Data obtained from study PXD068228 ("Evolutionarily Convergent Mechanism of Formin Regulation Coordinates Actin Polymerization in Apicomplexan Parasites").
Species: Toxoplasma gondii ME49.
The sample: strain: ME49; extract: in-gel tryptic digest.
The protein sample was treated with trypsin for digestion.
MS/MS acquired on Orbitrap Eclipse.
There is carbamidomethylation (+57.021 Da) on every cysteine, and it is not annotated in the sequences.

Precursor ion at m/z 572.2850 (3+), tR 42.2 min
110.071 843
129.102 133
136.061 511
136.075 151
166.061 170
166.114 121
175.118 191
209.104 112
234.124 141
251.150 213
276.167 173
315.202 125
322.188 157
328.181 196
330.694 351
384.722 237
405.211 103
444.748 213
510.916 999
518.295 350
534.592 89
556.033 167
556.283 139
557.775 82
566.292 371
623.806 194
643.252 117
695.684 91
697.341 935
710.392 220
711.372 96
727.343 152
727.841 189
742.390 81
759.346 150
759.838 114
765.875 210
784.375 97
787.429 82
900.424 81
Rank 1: LAHFDQDIDTVERR 90%
Modified residues: none
Calculated mass: 1713.8434 Da
Intensity explained: 53%
Bond coverage: 9 of 13
Protein: ATPase, AAA family protein (TGME49_234420, A0A125YNK2)
Measured neutral mass: 1713.833 Da
Stretches of unproven order: Q6-D7, I8-D9, T10-E12
Identified fragments:
mz,ion
110.07,immonium H
166.11,y2++
175.12,y1+
209.10,internal AH
322.19,b3+
330.69,y5++
444.75,y7++
510.92,y12+++
534.59,y13+++
557.78,y9-NH3++
566.29,y9++
623.81,y10++
697.34,y11++
765.88,y12++